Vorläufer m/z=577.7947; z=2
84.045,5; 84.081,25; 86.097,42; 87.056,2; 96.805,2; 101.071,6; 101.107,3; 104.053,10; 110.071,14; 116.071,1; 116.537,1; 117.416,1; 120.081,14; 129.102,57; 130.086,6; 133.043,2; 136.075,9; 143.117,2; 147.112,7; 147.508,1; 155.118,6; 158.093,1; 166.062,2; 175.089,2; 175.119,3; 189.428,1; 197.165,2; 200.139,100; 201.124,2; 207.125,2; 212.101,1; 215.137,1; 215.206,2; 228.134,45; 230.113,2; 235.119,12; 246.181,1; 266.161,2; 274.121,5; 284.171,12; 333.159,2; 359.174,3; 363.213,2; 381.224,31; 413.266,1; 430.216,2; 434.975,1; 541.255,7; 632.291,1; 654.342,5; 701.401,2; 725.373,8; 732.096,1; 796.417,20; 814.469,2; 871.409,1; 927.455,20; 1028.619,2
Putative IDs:
#1 [+57.0215]-GLMAALC[+57.0215]PHK: 65%
Fragment ions: 147.112 = y(1), 284.171 = y(2), 381.224 = y(3), 541.255 = y(4), 654.342 = y(5), 725.373 = y(6), 796.417 = y(7), 927.455 = y(8), 228.134 = b(2), 359.174 = b(3), 430.216 = b(4), 871.409 = b(8), 129.102 = y(1)-H2O, 130.086 = y(1)-NH3, 266.161 = y(2)-H2O, 363.213 = y(3)-H2O, 87.056 = a(1), 200.139 = a(2), 207.125 = internal-PH-CO, 235.119 = internal-PH, 274.121 = internal-LC[+57.0215], 84.081 = immonium K-NH3, 86.097 = immonium L/I, 101.107 = immonium K, 104.053 = immonium M, 110.071 = immonium H, 133.043 = immonium C(cam)

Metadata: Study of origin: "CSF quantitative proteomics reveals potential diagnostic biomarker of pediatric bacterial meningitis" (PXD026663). Source organism: Homo sapiens. Sample conditions: material: cerebrospinal fluid. The protease used was trypsin. Run on Q Exactive. Fragments with a clear isotope pattern were recalculated as singly charged ions.